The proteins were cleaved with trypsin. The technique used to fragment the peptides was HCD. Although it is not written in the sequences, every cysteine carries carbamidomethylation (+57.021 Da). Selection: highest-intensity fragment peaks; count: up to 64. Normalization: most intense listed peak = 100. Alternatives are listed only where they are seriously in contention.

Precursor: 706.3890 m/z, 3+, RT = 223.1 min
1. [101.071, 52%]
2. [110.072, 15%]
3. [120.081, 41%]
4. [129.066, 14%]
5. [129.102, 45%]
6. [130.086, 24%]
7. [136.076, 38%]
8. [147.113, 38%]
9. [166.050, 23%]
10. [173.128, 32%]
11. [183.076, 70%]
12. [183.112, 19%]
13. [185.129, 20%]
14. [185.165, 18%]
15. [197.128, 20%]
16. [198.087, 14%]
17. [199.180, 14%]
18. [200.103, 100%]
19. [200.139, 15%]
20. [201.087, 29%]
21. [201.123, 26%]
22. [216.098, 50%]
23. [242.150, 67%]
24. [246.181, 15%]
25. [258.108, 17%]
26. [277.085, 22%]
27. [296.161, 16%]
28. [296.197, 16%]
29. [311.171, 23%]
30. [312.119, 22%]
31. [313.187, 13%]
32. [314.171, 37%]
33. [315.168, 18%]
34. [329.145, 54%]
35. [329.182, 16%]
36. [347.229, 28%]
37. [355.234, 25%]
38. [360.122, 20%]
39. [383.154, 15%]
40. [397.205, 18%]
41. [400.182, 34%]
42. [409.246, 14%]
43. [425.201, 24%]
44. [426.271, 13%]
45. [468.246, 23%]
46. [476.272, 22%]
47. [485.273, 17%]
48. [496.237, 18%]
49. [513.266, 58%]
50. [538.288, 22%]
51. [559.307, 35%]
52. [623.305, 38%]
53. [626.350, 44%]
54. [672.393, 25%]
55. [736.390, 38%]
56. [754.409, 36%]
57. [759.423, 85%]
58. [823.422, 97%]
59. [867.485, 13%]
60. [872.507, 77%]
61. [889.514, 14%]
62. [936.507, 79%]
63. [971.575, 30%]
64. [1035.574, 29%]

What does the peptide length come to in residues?
Residue count: 19.

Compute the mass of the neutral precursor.
The m/z less the proton mass (1.00728), all multiplied by 3, is 2116.145 Da.

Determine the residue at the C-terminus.
Lysine, K.

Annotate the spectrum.
y1+ (147.113), y2+ (246.181), y3+ (347.229), y4+ (476.272), y5+ (623.305), y6+ (736.390), y7+ (823.422), y8+ (936.507), y9+ (1035.574), b2+ (200.103), b3+ (329.145), b4+ (400.182), b5+ (513.266), b6+ (626.350), b7+ (754.409), b8+ (867.485), y1-H2O+ (129.102), y1-NH3+ (130.086), y5-CH4SO+ (559.307), y6-CH4SO+ (672.393), y7-CH4SO+ (759.423), y8-CH4SO+ (872.507), y9-CH4SO+ (971.575), b2-NH3+ (183.076), b3-NH3+ (312.119), b4-NH3+ (383.154), b5-NH3+ (496.237), a5+ (485.273), int(LS-CO) (173.128), int(LS-H2O) (183.112), int(AL) (185.129), int(SQ-H2O) (198.087), int(EA) (201.087), int(LS) (201.123), int(SQ) (216.098), int(LQ) (242.150), int(QE) (258.108), int(M(ox)E) (277.085), int(EAL-H2O) (296.161), int(QLS-H2O) (311.171), int(EAL) (314.171), int(SQV) (315.168), int(QLS) (329.182), int(LLQ) (355.234), int(ALLQ) (426.271), imm. Q (101.071)

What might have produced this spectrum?
1. AQEALLQLSQVLSLM(ox)ETVK (confidence 0.99)

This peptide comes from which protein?
Perilipin-3 (PLIN3, O60664), residues 265 to 283.

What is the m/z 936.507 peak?
Peak m/z 936.507 -> y8+: the last 8 residues (LSLMETVK), charge 1+.